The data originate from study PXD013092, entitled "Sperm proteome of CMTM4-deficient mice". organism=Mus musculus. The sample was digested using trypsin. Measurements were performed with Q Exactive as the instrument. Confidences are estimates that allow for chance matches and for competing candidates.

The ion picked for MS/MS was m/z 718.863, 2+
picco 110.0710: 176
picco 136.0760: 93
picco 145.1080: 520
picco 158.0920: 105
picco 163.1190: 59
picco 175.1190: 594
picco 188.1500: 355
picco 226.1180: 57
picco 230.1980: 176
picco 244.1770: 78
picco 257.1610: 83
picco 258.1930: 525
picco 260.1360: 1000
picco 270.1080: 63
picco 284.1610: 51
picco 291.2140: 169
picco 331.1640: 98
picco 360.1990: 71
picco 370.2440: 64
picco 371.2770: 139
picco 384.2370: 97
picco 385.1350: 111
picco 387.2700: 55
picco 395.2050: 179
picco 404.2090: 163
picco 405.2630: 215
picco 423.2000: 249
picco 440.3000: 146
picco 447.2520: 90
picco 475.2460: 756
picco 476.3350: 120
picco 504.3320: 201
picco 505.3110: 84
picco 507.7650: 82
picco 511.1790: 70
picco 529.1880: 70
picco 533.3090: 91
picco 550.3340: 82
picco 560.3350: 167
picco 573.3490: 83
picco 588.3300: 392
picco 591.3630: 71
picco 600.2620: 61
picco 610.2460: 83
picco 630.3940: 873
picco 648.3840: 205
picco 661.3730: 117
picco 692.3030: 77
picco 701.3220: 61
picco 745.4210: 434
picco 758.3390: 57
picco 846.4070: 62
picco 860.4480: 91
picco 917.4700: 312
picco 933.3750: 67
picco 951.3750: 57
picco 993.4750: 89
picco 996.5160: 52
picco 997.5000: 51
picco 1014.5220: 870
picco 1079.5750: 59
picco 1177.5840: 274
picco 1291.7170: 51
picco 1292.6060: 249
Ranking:
#1 (+144.10)-DYPGDDGSVLVR (prob. 0.99)
PTMs: an iTRAQ 4-plex tag on the N-terminus
Formula: C59[13C]3H97N16[15N]O22
Theoretical neutral mass: 1435.7065 Da
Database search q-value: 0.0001
Protein: Prostaglandin G/H synthase 1 (Ptgs1, P22437)
Position in protein: 586-597
Organism: Mus musculus
Neutral mass: 1435.711 Da
Peptide ends: one end was not made by the enzyme
Order taken from the database: G7-S8, L10-V11
Labelled peaks:
picco 110.0710: 176 ?
picco 136.0760: 93 Imm-Y
picco 145.1080: 520 intact tag
picco 158.0920: 105 y1-NH3
picco 163.1190: 59 ?
picco 175.1190: 594 y1
picco 188.1500: 355 ?
picco 226.1180: 57 ?
picco 230.1980: 176 ?
picco 244.1770: 78 ?
picco 257.1610: 83 y2-NH3
picco 258.1930: 525 ?
picco 260.1360: 1000 b1
picco 270.1080: 63 PGD internal
picco 284.1610: 51 ?
picco 291.2140: 169 ?
picco 331.1640: 98 ?
picco 360.1990: 71 ?
picco 370.2440: 64 y3-NH3
picco 371.2770: 139 ?
picco 384.2370: 97 ?
picco 385.1350: 111 PGDD internal
picco 387.2700: 55 y3
picco 395.2050: 179 a2
picco 404.2090: 163 ?
picco 405.2630: 215 ?
picco 423.2000: 249 b2
picco 440.3000: 146 ?
picco 447.2520: 90 ?
picco 475.2460: 756 ?
picco 476.3350: 120 ?
picco 504.3320: 201 ?
picco 505.3110: 84 ?
picco 507.7650: 82 y10++
picco 511.1790: 70 ?
picco 529.1880: 70 PGDDGS internal
picco 533.3090: 91 ?
picco 550.3340: 82 ?
picco 560.3350: 167 ?
picco 573.3490: 83 ?
picco 588.3300: 392 ?
picco 591.3630: 71 ?
picco 600.2620: 61 ?
picco 610.2460: 83 ?
picco 630.3940: 873 y6
picco 648.3840: 205 ?
picco 661.3730: 117 ?
picco 692.3030: 77 b5
picco 701.3220: 61 ?
picco 745.4210: 434 y7
picco 758.3390: 57 ?
picco 846.4070: 62 ?
picco 860.4480: 91 y8
picco 917.4700: 312 y9
picco 933.3750: 67 b8-H2O
picco 951.3750: 57 b8
picco 993.4750: 89 ?
picco 996.5160: 52 y10-H2O
picco 997.5000: 51 y10-NH3
picco 1014.5220: 870 y10
picco 1079.5750: 59 ?
picco 1177.5840: 274 y11
picco 1291.7170: 51 ?
picco 1292.6060: 249 ?